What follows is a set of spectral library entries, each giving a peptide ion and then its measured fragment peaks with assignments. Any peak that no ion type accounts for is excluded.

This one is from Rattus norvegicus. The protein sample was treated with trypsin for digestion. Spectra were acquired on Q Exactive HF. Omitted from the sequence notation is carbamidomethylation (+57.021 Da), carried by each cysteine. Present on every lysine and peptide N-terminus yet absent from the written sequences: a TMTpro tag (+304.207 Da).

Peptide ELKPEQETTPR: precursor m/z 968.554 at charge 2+
- 272.172	19 (y2)
- 305.214	12 (tag ion)
- 434.257	28 (b1)
- 474.267	25 (y4)
- 547.341	14 (b2)
- 731.368	40 (y6)
- 951.648	12 (a3)
- 957.462	100 (y8)
- 959.547	23 (parent-H2O^2)
- 979.642	64 (b3)
- 1205.739	12 (b5)
- 1389.766	29 (y9)
- 1462.838	21 (b7)
- 1502.849	54 (y10)
- 1563.887	15 (b8)
- 1664.933	25 (b9)
Certainty: 99%

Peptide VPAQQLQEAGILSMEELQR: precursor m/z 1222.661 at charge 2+
- 175.119	7 (y1)
- 297.155	4 (internal PAQ)
- 305.214	13 (tag ion)
- 376.288	29 (a1)
- 404.283	100 (b1)
- 416.261	4 (y3)
- 425.214	4 (internal PAQQ)
- 538.298	3 (internal PAQQL)
- 545.304	6 (y4)
- 572.372	6 (b3)
- 674.346	3 (y5)
- 700.431	7 (b4)
- 805.386	4 (y6)
- 828.489	9 (b5)
- 892.418	12 (y7)
- 941.573	8 (b6)
- 1005.503	12 (y8)
- 1069.633	5 (b7)
- 1118.587	4 (y9)
- 1175.608	16 (y10)
- 1198.677	7 (b8)
- 1246.646	19 (y11)
- 1269.713	5 (b9)
- 1326.734	3 (b10)
- 1439.817	4 (b11)
- 1486.725	4 (y13-NH3)
Certainty: 99%